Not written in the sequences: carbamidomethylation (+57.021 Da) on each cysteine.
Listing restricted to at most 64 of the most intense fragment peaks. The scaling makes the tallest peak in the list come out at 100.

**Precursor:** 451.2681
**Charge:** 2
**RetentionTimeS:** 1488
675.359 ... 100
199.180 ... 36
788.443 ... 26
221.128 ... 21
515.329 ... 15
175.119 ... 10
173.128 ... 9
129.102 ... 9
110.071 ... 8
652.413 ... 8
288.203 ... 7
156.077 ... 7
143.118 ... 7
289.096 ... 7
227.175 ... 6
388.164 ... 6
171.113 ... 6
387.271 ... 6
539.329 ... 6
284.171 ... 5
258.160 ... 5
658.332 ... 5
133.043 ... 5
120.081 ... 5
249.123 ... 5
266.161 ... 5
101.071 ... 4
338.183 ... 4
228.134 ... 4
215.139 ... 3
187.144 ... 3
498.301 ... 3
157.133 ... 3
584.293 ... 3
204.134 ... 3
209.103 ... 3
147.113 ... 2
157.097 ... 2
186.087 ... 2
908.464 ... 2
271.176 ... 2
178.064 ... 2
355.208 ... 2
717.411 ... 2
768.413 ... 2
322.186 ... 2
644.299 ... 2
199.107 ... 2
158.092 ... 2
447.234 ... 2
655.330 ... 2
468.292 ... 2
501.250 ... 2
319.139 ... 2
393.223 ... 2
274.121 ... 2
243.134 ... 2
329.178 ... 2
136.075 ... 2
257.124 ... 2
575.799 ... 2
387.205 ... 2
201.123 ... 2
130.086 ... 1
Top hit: IICQVLR [98%]
Calculated monoisotopic mass: 900.5215 Da
Matched intensity: 60%
Bonds covered: 6 of 6
Labelled peaks: 101.071: Q immonium; 133.043: C(cam) immonium; 158.092: y1-NH3+; 175.119: y1+; 199.180: a2+; 227.175: b2+; 228.134: internal QV; 271.176: y2-NH3+; 274.121: internal IC; 288.203: y2+; 289.096: internal CQ; 338.183: y5++; 387.205: b3+; 387.271: y3+; 388.164: internal CQV; 498.301: y4-NH3+; 501.250: internal ICQV; 515.329: y4+; 658.332: y5-NH3+; 675.359: y5+; 788.443: y6+

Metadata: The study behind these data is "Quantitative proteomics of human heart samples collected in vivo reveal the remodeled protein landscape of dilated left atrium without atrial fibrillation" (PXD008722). Organism of origin: Homo sapiens. Conditions of this sample: material: right atrium biopsy; clinical group: mitral valve regurgitation; fraction: 6. enzyme=trypsin. Acquisition details: instrument Q Exactive, fragmentation HCD.